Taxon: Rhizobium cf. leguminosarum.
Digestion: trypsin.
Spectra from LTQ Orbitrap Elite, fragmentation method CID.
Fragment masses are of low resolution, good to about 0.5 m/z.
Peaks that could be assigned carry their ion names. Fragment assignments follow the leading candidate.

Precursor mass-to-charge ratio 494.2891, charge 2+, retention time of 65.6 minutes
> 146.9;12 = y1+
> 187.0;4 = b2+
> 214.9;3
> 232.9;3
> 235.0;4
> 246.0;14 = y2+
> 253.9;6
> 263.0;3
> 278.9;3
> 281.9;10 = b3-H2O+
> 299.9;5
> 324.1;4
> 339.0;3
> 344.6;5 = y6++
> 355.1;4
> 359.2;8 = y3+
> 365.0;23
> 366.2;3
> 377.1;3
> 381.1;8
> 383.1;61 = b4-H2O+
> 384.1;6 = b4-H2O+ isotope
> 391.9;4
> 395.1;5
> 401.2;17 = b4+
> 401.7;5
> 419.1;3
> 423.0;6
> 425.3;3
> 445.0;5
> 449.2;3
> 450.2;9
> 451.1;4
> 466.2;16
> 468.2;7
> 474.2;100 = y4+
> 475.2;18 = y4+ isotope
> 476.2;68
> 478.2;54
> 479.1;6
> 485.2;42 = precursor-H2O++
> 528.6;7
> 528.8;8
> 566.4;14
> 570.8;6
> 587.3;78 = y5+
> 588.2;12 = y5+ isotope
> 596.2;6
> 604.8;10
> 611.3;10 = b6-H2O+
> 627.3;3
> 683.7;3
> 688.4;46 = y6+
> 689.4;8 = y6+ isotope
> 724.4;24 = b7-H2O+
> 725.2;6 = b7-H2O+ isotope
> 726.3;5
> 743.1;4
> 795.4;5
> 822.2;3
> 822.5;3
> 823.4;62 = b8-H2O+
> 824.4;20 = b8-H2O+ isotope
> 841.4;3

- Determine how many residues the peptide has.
  Number of residues: 9.

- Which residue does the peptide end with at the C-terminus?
  K (lysine).

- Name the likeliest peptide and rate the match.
  EGLTLDLVK
P(correct): 99%

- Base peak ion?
  m/z 474.2 is y4+: the last 4 residues (DLVK), charge 1+.

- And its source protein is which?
  NitT/TauT family transport system ATP-binding protein (GGI64_000761, A0A7Z0IWH2, Rhizobium leguminosarum), residues 53 to 61; number of other genes with the same peptide: 22.